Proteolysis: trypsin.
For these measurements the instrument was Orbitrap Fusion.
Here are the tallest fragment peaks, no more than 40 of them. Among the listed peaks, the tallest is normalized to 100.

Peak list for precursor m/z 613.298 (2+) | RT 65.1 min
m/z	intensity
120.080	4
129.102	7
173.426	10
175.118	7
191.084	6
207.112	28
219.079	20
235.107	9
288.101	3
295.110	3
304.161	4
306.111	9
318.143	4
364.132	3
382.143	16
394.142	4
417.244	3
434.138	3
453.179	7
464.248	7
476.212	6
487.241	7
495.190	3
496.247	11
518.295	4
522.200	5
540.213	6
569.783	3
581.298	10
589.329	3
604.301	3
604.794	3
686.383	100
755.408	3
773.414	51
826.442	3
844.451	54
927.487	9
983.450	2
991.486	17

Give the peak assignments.
120.080 immonium F; 175.118 y1; 191.084 internal M(+15.99)A-CO; 207.112 a2; 219.079 internal M(+15.99)A; 235.107 b2; 288.101 internal M(+15.99)AS-H2O; 295.110 internal FM(+15.99); 304.161 y2; 306.111 internal M(+15.99)AS; 318.143 b3-CH4SO; 364.132 b3-H2O; 382.143 b3; 417.244 y3; 453.179 b4; 464.248 y9-CH4SO 2+; 476.212 b5-CH4SO; 487.241 y9-H2O 2+; 496.247 y9 2+; 518.295 y4; 522.200 b5-H2O; 540.213 b5; 569.783 y10 2+; 581.298 parent-CH4SO 2+; 589.329 y5; 686.383 y6; 755.408 y7-H2O; 773.414 y7; 826.442 y8-H2O; 844.451 y8; 927.487 y9-CH4SO; 991.486 y9

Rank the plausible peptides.
1. SFM(+15.99)ASPATIER - almost certain, 99%

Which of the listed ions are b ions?
b2, b3, b4 and b5.

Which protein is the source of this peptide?
Large ribosomal subunit protein uL13 (rplM, A0A3E2V8N2, Enterocloster citroniae), residues 3 to 13; number of other genes with the same peptide: 1.

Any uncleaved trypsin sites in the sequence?
The peptide contains none.

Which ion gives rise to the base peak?
The ion at m/z 686.383 is y6, corresponding to the last 6 residues (PATIER), charge 1+.